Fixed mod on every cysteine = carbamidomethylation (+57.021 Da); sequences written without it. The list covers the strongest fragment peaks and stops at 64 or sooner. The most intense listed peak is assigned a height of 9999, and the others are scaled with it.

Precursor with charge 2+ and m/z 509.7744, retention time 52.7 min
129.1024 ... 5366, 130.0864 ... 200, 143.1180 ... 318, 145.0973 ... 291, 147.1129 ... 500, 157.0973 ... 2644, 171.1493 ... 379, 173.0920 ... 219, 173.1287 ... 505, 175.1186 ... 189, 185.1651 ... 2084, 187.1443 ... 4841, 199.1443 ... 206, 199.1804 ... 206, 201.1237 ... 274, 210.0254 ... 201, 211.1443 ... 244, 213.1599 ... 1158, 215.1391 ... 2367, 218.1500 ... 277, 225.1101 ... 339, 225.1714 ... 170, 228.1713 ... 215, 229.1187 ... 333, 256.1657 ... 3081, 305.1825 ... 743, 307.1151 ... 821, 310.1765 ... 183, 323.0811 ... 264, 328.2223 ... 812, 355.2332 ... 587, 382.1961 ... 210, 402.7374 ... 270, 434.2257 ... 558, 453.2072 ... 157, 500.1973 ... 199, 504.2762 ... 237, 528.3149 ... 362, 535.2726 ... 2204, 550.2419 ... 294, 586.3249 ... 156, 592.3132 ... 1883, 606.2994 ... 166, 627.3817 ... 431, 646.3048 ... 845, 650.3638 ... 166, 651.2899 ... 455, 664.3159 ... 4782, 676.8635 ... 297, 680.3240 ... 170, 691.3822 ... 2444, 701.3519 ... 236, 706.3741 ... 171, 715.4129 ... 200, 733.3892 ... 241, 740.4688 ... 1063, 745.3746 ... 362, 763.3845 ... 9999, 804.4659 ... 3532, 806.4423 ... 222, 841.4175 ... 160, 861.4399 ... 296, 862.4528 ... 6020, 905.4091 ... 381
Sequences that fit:
1) (carb)-IVVETESAK [0.85]
Mods: carbamylation on the N-terminus; Formula: C43H75N11O17; Theoretical neutral mass: 1017.5342 Da; Share of listed intensity explained: 58%; Cleavages seen: 8 of 8; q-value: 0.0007; Protein: Nucleoid-associated protein cbdbA562 (cbdbA562, A0A916KM14); Protein positions: 24-32; Protein's organism: Dehalococcoides mccartyi; Measured neutral mass: 1017.534 Da; Order not fixed by the main ion series: none
Fragment matches: 147.1129 -> y1 +K; 218.1500 -> y2 +A; 305.1825 -> y3 +S; 434.2257 -> y4 +E; 535.2726 -> y5 +T; 664.3159 -> y6 +E; 763.3845 -> y7 +V; 382.1961 -> y7^2+; 862.4528 -> y8 +V; 157.0973 -> b1 +(carb)-I; 256.1657 -> b2 +V; 355.2332 -> b3 +V; 130.0864 -> y1-17; 201.1237 -> y2-17; 646.3048 -> y6-18; 745.3746 -> y7-18; 129.1024 -> a1; 228.1713 -> a2; 171.1493 -> int. VV-28; 199.1443 -> int. VV; 229.1187 -> int. VE

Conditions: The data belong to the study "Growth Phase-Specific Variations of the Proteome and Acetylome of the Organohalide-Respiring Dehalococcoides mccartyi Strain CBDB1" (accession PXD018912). Sample organism: Dehalococcoides mccartyi CBDB1. Sample conditions: strain: CBDB1; material: cells; medium: carbonate-buffered synthetic medium with acetate, hydrogen and 1,2,3-trichlorobenzene. Cleaved with trypsin.